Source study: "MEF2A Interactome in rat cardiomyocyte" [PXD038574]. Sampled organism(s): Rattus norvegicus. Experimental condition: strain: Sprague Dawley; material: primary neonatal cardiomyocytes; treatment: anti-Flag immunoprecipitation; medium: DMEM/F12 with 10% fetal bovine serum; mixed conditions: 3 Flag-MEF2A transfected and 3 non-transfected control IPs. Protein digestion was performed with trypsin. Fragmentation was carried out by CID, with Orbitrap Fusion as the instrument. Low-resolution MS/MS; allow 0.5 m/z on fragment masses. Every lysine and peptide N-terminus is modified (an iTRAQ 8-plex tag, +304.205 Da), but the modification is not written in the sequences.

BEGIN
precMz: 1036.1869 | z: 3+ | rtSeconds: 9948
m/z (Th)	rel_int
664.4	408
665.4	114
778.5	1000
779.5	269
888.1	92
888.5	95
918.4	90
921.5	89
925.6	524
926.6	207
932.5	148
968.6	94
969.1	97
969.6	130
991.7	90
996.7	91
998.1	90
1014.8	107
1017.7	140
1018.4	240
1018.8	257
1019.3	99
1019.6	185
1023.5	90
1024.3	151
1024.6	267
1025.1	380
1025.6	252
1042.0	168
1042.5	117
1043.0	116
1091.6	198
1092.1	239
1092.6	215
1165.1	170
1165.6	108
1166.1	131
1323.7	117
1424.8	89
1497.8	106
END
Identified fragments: y4 at 778.5, y5 at 925.6, y6 at 1024.6, b3 at 664.4, b6 at 1023.5, b15^2+ at 1042.0, b14-H2O^2+ at 968.6, b3 M+1 at 665.4, y4 M+1 at 779.5, y5 M+1 at 926.6
What it could be:
1. N[Deamidated]MIPFDQMTIDDLNEVFPETK: 0.80
Measured neutral mass: 3105.539 Da